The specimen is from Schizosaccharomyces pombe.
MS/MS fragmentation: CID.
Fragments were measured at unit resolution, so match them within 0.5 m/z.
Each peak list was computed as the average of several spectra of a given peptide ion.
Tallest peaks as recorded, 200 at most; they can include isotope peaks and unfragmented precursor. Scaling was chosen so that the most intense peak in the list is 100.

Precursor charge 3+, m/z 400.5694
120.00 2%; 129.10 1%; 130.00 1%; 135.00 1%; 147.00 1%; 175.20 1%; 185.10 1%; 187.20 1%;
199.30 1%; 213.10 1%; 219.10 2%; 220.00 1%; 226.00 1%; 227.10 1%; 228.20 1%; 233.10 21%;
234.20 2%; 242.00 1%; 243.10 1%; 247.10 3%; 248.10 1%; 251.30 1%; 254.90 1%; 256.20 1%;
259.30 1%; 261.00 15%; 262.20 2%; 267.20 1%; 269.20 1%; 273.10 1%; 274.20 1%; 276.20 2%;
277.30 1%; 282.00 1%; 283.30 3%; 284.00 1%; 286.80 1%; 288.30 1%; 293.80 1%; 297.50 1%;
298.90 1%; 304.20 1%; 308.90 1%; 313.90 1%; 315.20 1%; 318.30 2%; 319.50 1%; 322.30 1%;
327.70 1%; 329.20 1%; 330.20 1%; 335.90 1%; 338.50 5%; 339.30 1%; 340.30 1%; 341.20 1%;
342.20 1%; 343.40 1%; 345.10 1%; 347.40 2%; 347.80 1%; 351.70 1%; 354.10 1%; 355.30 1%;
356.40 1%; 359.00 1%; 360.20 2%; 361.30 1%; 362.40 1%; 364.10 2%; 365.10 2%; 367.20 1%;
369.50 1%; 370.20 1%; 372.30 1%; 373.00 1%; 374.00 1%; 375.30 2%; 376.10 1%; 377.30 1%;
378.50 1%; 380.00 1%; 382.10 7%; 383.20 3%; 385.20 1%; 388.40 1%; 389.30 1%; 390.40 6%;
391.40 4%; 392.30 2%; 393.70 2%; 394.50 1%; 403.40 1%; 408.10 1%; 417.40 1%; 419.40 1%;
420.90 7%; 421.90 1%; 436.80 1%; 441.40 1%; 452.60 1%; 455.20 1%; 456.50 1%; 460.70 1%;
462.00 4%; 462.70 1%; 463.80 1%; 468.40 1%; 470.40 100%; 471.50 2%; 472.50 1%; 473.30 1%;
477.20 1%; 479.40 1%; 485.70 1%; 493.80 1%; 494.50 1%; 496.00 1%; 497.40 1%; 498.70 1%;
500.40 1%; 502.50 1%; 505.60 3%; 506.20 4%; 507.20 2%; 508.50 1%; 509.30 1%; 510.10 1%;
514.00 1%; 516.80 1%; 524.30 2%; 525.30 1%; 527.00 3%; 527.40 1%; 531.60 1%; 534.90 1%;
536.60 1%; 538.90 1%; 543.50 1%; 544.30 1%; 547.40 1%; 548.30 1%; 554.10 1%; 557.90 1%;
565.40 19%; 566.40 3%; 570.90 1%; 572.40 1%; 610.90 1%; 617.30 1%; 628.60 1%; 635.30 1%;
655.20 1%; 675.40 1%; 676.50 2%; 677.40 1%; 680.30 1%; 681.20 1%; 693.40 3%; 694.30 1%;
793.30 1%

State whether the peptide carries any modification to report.
Nope.

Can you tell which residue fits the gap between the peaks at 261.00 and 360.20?
Observed 99.20, residue mass 99.07, matched to valine (V).

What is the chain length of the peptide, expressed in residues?
It contains 10 residues.

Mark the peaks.
y8^2+ 470.40, a2 233.10, y5 565.40, b2 261.00, y7^2+ 420.90, y6 693.40, y5 isotope 566.40, y5^2+ 283.30, y9^2+ 527.00, y6^2+ 347.40, b3 360.20, y6 isotope 694.30, b3 isotope 361.30

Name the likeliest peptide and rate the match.
FIVFQPAHIK (very strong, 99%)

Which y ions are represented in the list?
y5, y6, y7, y8 and y9.

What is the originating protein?
Serine/threonine-protein kinase crk1 (crk1, Q12126), residues 102 to 111.

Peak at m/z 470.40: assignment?
m/z 470.40 is identified as y8^2+, representing the last 8 residues (VFQPAHIK), charge 2+.

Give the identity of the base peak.
m/z 470.40: y8^2+, the last 8 residues (VFQPAHIK), charge 2+.